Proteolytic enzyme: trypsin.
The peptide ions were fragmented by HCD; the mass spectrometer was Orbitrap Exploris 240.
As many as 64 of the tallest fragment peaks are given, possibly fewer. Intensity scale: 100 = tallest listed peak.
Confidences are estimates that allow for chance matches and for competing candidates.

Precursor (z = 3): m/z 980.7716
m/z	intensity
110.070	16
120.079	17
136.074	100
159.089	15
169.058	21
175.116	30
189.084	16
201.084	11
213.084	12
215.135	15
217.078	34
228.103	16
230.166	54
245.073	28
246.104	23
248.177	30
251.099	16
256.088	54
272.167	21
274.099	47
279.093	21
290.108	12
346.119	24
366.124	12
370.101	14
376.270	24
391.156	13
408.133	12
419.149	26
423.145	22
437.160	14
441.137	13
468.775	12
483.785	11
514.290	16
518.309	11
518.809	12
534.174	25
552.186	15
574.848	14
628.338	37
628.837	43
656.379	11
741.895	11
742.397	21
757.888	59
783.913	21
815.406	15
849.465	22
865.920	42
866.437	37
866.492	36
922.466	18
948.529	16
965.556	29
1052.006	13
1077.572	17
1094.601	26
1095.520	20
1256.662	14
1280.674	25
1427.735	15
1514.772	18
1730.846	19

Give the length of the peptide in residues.
The peptide has 23 residues.

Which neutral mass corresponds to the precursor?
That works out to 2939.293 Da: (m/z − 1.00728) × 3.

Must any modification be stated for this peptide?
Yes. To be listed: acetylation on the N-terminus and a TMT 6/10/11-plex tag on K22.

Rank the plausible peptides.
[Acetyl]-SGSYDEASEEITDSFWEVGNYK[TMT6plex]R (prob. 0.99)

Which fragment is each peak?
- y(1), 175.116
- y(5), 866.492
- y(6), 965.556
- y(7), 1094.601
- y(8), 1280.674
- y(9), 1427.735
- y(10), 1514.772
- y(10)^2+, 757.888
- y(11)^2+, 815.406
- y(12), 1730.846
- y(12)^2+, 865.920
- y(13)^2+, 922.466
- b(3), 274.099
- b(4), 437.160
- b(5), 552.186
- y(5)-NH3, 849.465
- y(6)-NH3, 948.529
- y(7)-NH3, 1077.572
- b(2)-H2O, 169.058
- b(3)-H2O, 256.088
- b(4)-H2O, 419.149
- b(5)-H2O, 534.174
- a(3), 246.104
- internal SE-CO, 189.084
- internal EA, 201.084
- internal IT, 215.135
- internal SE, 217.078
- internal DE, 245.073
- internal SY, 251.099
- internal YD, 279.093
- internal SEE, 346.119
- internal SYD, 366.124
- internal YDE, 408.133
- internal GSYD, 423.145
- Imm-F, 120.079
- Imm-Y, 136.074
- Imm-W, 159.089
- tag ion, 230.166

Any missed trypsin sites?
Yes, 1; the enzyme did not cut after K22.

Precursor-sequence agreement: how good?
Compared with the calculated m/z (980.7839), the error amounts to -12.6 ppm.